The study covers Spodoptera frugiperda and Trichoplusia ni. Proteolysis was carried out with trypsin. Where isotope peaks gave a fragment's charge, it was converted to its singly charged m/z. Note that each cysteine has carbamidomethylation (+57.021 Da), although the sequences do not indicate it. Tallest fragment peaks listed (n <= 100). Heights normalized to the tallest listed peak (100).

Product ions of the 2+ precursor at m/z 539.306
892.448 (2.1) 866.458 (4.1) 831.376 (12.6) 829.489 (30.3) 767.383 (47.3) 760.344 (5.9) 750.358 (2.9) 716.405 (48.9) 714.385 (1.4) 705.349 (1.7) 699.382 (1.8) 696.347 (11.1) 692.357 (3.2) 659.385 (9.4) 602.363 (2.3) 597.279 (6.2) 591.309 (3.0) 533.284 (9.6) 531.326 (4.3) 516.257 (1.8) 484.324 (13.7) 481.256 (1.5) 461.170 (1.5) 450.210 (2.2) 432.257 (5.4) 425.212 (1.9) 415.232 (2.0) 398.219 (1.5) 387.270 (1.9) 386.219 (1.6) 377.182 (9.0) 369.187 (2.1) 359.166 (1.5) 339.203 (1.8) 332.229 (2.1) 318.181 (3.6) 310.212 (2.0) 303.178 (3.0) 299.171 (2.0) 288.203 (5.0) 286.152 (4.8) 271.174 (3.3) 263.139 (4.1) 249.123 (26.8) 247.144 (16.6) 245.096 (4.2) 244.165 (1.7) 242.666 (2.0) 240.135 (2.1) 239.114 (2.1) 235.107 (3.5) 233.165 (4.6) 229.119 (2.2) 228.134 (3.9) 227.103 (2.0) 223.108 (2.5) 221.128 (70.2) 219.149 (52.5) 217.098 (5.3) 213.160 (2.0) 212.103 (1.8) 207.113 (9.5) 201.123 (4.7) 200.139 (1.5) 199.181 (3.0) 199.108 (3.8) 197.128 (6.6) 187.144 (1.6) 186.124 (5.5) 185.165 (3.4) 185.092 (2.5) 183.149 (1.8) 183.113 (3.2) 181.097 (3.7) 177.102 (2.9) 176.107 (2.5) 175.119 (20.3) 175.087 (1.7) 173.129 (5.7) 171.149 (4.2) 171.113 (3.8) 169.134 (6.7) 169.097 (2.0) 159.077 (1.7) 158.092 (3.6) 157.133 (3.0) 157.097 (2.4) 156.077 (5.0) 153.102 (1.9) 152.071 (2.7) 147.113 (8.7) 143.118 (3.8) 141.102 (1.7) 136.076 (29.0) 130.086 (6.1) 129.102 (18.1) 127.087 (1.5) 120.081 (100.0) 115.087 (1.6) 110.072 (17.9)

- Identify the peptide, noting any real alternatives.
  TFIGGAVGTVR
Probability correct: 0.99
Lower-ranked matches: none close

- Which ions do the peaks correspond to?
  175.119: y1, 432.257: y4, 531.326: y5, 602.363: y6, 659.385: y7, 716.405: y8, 829.489: y9, 249.123: b2, 158.092: y1-17, 415.232: y4-17, 699.382: y8-17, 221.128: a2, 129.102: internal VG-28, 143.118: internal IG-28, 157.097: internal VG, 159.077: internal GT, 171.113: internal IG, 173.129: internal TV-28, 183.113: internal TV-18, 201.123: internal TV, 228.134: internal IGG, 299.171: internal IGGA, 318.181: internal FIG, 120.081: immonium F

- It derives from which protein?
  SFRICE_015281 (SFRICE_015281, A0A2H1VZJ0, Spodoptera frugiperda), residues 107 to 117; number of other genes with the same peptide: 1.

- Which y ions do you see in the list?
  y1, y4, y5, y6, y7, y8 and y9.